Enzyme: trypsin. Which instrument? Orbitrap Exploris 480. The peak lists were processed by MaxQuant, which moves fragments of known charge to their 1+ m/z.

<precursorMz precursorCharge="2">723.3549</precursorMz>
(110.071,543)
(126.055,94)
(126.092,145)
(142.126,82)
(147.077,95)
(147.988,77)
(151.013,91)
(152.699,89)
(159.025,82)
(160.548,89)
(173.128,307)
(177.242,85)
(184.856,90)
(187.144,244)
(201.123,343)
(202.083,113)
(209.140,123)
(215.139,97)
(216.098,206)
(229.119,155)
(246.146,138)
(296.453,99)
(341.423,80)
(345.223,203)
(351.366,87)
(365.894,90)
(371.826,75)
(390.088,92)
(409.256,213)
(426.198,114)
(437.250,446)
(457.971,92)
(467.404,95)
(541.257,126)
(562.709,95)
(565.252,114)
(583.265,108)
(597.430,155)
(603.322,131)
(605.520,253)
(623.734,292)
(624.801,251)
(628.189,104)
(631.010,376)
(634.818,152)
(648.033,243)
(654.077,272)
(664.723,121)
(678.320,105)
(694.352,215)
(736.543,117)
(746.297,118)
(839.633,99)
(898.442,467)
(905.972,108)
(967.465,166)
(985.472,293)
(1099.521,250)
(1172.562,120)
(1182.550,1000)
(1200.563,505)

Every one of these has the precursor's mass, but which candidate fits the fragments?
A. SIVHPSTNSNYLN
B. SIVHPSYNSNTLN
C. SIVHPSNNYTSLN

The answer is B.

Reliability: secure
Fragment assignments:
y2: 246.146
b2: 201.123
b4: 437.250
b8: 898.442
b9: 985.472
b10: 1099.521
b11: 1200.563
y2-NH3: 229.119
y10-NH3++: 565.252
b6-H2O: 603.322
b9-H2O: 967.465
b10-H2O++: 541.257
b11-H2O: 1182.550
a2: 173.128
a4: 409.256
internal TL-CO: 187.144
internal NS: 202.083
internal TL: 215.139
internal NT: 216.098
H immonium: 110.071